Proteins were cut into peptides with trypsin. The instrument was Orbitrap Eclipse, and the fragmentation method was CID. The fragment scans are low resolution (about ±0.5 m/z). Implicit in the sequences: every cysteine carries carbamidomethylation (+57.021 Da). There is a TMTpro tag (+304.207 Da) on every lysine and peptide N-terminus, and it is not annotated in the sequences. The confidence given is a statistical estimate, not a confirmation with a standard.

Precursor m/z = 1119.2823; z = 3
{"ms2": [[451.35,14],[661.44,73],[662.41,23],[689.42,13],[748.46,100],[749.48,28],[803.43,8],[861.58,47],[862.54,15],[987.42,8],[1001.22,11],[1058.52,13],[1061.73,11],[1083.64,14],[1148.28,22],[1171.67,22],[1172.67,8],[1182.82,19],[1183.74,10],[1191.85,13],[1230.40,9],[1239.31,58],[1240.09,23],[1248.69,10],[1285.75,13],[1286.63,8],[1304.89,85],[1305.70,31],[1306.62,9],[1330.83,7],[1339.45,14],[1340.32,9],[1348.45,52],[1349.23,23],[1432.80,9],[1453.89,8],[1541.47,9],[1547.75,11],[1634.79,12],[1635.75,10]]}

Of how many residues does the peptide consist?
Peptide length = 27 residues.

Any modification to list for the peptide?
None to report.

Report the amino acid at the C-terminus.
Lysine, i.e. K.

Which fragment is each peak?
748.46 -> y4, 1304.89 -> b23++, 661.44 -> y3, 1239.31 -> b22-H2O++, 1348.45 -> b24++, 861.58 -> y5, 749.48 -> y4 isotope, 662.41 -> y3 isotope, 1148.28 -> b20++, 1171.67 -> b10, 1182.82 -> b21-H2O++, 862.54 -> y5 isotope, 1339.45 -> b24-H2O++, 451.35 -> y1, 1083.64 -> b19++, 1285.75 -> b11, 689.42 -> b4, 1058.52 -> b9, 1191.85 -> b21++, 1634.79 -> b14, 1547.75 -> b13, 1061.73 -> y7, 1001.22 -> b18-H2O++, 1635.75 -> b14 isotope, 1432.80 -> b12, 1172.67 -> b10 isotope, 987.42 -> b8, 803.43 -> b6, 1286.63 -> b11 isotope

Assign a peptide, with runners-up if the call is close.
LEAAGGPSALNFDSPSSLFESLISPIK (prob. 99%)

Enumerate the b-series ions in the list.
b4, b6, b8, b9, b10, b11, b12, b13, b14, b19, b20, b21, b23 and b24.

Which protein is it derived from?
Ribosomal oxygenase 2 (RIOX2, Q8IUF8), residues 24 to 50.

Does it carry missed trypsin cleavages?
Count: 0.